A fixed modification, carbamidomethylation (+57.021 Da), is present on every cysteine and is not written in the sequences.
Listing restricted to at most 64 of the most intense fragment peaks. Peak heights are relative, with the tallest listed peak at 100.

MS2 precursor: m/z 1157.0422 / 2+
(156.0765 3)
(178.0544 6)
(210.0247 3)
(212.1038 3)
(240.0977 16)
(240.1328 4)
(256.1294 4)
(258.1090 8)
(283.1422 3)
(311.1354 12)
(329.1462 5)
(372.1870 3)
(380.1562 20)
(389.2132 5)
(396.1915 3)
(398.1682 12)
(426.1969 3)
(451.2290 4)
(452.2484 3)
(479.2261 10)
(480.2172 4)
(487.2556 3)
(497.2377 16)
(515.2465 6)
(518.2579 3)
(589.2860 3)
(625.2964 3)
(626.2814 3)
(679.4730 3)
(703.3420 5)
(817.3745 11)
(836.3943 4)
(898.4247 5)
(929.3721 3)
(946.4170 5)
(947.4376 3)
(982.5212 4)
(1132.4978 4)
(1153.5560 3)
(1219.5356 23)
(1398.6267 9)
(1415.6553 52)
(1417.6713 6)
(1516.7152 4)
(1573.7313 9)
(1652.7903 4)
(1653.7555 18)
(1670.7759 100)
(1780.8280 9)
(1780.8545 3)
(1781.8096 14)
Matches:
1) EQASVQPGTPVSWENNAENQK - 0.99
Formula: C97H149N29O37
Mass error: +1.3 ppm
Explained intensity: 80%
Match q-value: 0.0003
Protein: Caprin-2 (Caprin2, Q05A80)
Explained peaks: b2-18 (240.0977), PGT internal (256.1294), b2 (258.1090), QPG internal (283.1422), b3-18 (311.1354), b3 (329.1462), y3-17 (372.1870), y3 (389.2132), b4-18 (398.1682), PGTPV internal (452.2484), b5-18 (497.2377), b5 (515.2465), y4 (518.2579), y5 (589.2860), b6-18 (625.2964), b6-17 (626.2814), y6 (703.3420), y7 (817.3745), b9 (898.4247), y8 (946.4170), y9 (1132.4978), y10 (1219.5356), y12-17 (1398.6267), y12 (1415.6553), y13 (1516.7152), y14 (1573.7313), y15-18 (1652.7903), y15-17 (1653.7555), y15 (1670.7759), y16-18 (1780.8280), y16-17 (1781.8096)

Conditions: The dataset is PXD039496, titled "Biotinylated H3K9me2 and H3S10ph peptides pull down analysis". Taxon: Mus musculus. Sample details: strain: EGFP-SSC cell line; material: spermatogonial stem cell lysate; treatment: H3S10ph peptide bait; time: 48 h differentiation co-culture; extract: biotin-streptavidin peptide pull-down, on-bead digest. Proteins were proteolysed with trypsin. The instrument was Orbitrap Fusion Lumos. Peaks come from MaxQuant's processed lists, in which most multiply charged fragments are given as 1+.